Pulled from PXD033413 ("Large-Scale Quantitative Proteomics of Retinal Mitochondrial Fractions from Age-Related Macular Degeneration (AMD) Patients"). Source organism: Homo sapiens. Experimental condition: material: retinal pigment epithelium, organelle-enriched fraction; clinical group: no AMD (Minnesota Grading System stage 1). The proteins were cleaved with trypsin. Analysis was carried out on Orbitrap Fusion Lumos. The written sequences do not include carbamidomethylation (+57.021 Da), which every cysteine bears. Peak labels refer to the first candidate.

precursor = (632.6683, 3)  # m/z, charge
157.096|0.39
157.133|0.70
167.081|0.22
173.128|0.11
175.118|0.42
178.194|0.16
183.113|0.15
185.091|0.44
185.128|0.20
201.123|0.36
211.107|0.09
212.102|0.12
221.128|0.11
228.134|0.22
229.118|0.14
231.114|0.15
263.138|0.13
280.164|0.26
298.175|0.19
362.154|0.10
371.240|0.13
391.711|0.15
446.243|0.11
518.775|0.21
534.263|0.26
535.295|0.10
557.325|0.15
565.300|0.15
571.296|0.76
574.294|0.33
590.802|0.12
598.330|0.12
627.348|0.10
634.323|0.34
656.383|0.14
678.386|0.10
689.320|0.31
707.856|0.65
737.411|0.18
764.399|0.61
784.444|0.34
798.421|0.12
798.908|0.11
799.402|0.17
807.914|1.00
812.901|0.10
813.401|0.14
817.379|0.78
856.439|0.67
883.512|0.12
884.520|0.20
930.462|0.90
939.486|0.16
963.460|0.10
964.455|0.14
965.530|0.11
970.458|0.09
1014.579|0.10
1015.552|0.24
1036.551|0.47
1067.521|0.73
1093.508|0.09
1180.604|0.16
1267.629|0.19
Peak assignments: 175.118: y(1) +R, 574.294: y(5), 689.320: y(6) +D, 817.379: y(7) +Q, 930.462: y(8) +L, 1067.521: y(9) +H, 534.263: y(9)^2, 1180.604: y(10) +L, 590.802: y(10)^2, 1267.629: y(11) +S, 634.323: y(11)^2, 707.856: y(12)^2 +F, 764.399: y(13)^2 +L, 807.914: y(14)^2 +S, 856.439: y(15)^2 +P, 571.296: y(15)^3, 185.128: b(2) +AL, 798.908: y(14)-H2O^2, 799.402: y(14)-NH3^2, 157.133: a(2), 157.096: int. PS-CO, 167.081: int. PS-H2O, 173.128: int. SL-CO, 183.113: int. SL-H2O, 185.091: int. PS, 201.123: int. SL, 280.164: int. LPS-H2O, 298.175: int. LPS
Ranking:
1. ALPSLFSLHLQDNAVDR, probability 99%
Mass error: -3.7 ppm
Backbone bonds with an ion: 12 of 16
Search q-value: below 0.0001
Taxon: Homo sapiens
Measured neutral mass: 1894.983 Da
Residues whose order the peaks leave open: A1-L2, N13-D16
Probably mixed in: FTMVQVWPVR, charge 2, m/z 631.84; its peaks: 371.240: y(3), 656.383: y(5), 784.444: y(6), 883.512: y(7)